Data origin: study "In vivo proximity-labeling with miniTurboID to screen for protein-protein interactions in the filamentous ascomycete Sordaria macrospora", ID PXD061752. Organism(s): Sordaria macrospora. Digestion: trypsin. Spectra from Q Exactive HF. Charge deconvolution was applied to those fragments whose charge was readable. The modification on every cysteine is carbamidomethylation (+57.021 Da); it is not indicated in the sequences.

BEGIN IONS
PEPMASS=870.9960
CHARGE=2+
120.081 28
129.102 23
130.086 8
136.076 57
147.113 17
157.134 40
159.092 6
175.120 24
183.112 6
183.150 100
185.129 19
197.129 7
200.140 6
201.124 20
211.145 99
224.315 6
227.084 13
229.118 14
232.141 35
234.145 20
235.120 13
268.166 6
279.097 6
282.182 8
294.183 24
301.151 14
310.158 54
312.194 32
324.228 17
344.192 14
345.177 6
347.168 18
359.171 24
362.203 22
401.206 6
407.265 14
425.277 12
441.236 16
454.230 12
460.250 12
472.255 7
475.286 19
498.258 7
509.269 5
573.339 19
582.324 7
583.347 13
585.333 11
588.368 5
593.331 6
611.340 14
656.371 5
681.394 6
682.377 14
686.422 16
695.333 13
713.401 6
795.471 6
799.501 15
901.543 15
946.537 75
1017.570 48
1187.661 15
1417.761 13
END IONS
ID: LPITEGLAPFNILQSK 99%
Modified residues: none
Molecular formula: C81H133N19O23
Explained intensity: 64%
Backbone bonds with an ion: 12 of 15
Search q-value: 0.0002
Protein match: Dipeptidyl-peptidase V (SMACR_04565, A0A8S9A5Q7)
Residues: 676-691
Taxon: Sordaria macrospora
Measured neutral mass: 1739.977 Da
Ion assignments: y1+ = 147.113; y2+ = 234.145; y3+ = 362.203; y4+ = 475.286; y5+ = 588.368; y8+ = 946.537; y9+ = 1017.570; y11+ = 1187.661; y13+ = 1417.761; b2+ = 211.145; b3+ = 324.228; b4+ = 425.277; b6+ = 611.340; b8+ = 795.471; y1-H2O+ = 129.102; y1-NH3+ = 130.086; y3-H2O+ = 344.192; y3-NH3+ = 345.177; y11-H2O++ = 585.333; b4-H2O+ = 407.265; b6-H2O+ = 593.331; a2+ = 183.150; a6+ = 583.347; LA-CO internal = 157.134; LA internal = 185.129; LAP internal = 282.182; PIT-H2O internal = 294.183; PIT internal = 312.194; PFN internal = 359.171; ITEG internal = 401.206; PITE internal = 441.236; PFNI internal = 472.255; PITEG internal = 498.258; PFNILQ internal = 713.401; immonium F = 120.081